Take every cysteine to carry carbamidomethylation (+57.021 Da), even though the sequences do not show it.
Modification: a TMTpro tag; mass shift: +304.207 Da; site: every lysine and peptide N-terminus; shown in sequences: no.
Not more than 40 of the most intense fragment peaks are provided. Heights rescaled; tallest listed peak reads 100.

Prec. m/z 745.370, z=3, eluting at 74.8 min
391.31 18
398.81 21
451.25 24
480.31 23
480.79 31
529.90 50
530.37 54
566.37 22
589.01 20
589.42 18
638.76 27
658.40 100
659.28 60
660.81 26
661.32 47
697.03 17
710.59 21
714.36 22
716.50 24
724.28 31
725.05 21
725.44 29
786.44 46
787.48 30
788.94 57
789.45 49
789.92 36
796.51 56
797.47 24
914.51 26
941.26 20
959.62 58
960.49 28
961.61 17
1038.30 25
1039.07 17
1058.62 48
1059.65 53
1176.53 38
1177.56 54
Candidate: SLGYAYVN[Deamidated]FQQPADAER (85%)
Modifications: deamidation on N8
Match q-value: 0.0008
Measured neutral mass: 2233.088 Da
Residues whose order the peaks leave open: S1-A5, N8-F9, P12-R17
Fragment ions:
398.81 b5^2
480.31 b6^2
589.01 y10^2
638.76 y11^2
658.40 y6
661.32 b9^2
786.44 y7
787.48 y7 isotope
788.94 b11^2
796.51 b5
797.47 b5 isotope
914.51 y8
959.62 b6
960.49 b6 isotope
1058.62 b7
1176.53 y10

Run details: organism=Homo sapiens. Recorded for this sample: material: cultured cells; extract: OOPS interface (RNA-bound proteins); mixed conditions: mesothelioma patient-derived cell lines 7T, 8T, 13T and healthy primary control cells. The peptides come from proteins digested with trypsin. Run on Orbitrap Fusion Lumos, fragmented with CID. Fragment m/z values are accurate only to about 0.5.